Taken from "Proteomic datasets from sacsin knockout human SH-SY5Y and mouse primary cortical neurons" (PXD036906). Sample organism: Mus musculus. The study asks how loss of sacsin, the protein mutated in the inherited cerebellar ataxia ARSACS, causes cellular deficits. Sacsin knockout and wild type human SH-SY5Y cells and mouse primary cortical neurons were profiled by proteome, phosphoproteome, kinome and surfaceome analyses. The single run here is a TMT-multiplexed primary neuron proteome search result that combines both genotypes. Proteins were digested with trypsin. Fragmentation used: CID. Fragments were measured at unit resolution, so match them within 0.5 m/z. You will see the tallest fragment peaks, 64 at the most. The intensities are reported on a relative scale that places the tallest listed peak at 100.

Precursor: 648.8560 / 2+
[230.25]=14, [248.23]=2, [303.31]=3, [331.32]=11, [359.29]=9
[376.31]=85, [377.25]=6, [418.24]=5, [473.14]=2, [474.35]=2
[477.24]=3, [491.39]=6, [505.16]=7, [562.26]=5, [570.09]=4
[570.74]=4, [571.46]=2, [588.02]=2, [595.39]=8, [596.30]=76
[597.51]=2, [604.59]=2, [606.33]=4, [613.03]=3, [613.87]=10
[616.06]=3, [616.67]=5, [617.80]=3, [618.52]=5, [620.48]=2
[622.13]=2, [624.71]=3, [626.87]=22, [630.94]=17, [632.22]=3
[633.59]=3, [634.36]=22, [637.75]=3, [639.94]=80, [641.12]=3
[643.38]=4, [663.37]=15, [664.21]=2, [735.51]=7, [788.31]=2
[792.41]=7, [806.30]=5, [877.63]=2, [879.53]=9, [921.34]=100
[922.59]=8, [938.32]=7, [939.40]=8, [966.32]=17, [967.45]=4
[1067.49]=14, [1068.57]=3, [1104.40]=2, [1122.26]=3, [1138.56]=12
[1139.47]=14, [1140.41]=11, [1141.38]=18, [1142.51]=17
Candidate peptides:
  [+229.1629]-TSSETADK[+229.1629], probability 99%
PTMs: a TMT 6/10/11-plex tag on the N-terminus and a TMT 6/10/11-plex tag on K8 | Formula: C48[13C]8H95N11[15N]2O21 | Intensity explained: 55% | Backbone bonds with an ion: 7 of 7 | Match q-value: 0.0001 | Protein's organism: Mus musculus | Order not fixed by the main ion series: none
Fragment matches: b7 921.34, y1 376.31, prec-H2O++ 639.94, b4 634.36, y7 966.32, y4 663.37, b1 331.32, y6 879.53, y1-NH3 359.29, b5 735.51, y5 792.41, b3 505.16, y1 isotope 377.25, y2 491.39, b6 806.30, b2 418.24, y3 562.26, a4 606.33, y7 isotope 967.45, a1 303.31, a3 477.24, y4 isotope 664.21